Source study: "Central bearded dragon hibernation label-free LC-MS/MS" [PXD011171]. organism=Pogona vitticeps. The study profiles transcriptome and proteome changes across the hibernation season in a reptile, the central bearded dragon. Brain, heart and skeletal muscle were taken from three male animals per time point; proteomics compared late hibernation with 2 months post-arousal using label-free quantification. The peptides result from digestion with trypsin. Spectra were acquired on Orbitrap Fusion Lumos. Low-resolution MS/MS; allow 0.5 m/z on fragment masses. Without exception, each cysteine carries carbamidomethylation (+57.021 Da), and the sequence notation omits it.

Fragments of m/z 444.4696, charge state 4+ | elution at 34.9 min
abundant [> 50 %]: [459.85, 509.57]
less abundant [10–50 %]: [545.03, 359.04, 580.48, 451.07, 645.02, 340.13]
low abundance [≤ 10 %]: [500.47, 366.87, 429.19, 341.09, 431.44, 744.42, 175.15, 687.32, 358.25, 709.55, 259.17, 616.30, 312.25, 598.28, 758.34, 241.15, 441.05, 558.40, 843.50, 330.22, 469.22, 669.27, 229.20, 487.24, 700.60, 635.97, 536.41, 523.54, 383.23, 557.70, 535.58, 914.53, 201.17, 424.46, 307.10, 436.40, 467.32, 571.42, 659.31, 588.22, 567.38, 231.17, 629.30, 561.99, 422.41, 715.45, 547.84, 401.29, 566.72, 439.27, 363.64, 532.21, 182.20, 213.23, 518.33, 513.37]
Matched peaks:
mz,ion
175.15,y1
366.87,y6^2
459.85,y8^2
509.57,y9^2
545.03,y10^2
580.48,y11^2
645.02,y12^2
709.55,y13^2
259.17,b2
358.25,b3
487.24,b4
616.30,b5
687.32,b6
758.34,b7
429.19,b8^2
914.53,b9
843.50,y7-18
241.15,b2-18
469.22,b4-18
598.28,b5-18
669.27,b6-18
330.22,a3
340.13,b3-18 or y9^3
451.07,y8-18^2 or y8-17^2
500.47,y9-18^2 or y14-18^3
Best hit: EEVEEAAVGESAKRDR, probability 99%
Modifications: none; Mass error: -0.0 ppm; Protein match: Sarcalumenin isoform X1 (SRL, A0ABM5F115); Protein positions: 515-530; Neutral mass: 1773.849 Da